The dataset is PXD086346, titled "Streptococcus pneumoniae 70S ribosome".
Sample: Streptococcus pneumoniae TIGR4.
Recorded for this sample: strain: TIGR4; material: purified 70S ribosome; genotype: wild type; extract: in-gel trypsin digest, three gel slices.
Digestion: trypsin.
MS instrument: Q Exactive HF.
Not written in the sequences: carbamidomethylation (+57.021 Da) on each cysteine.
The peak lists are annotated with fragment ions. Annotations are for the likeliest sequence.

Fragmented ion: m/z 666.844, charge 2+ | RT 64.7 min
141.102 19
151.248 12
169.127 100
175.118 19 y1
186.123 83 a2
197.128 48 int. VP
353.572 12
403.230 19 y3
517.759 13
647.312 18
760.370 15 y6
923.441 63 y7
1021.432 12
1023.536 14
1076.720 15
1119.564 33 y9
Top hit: NVPVYLEDIDR
Match probability: 99%
Competing matches: none
Mods: none; Elemental formula: C59H93N15O20; Theoretical neutral mass: 1331.6721 Da; Explained intensity: 57%; Cleavages seen: 5 of 10; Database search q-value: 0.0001; Neutral mass: 1331.673 Da; Residues whose order the peaks leave open: N1-V2, P3-V4, L6-D8, I9-D10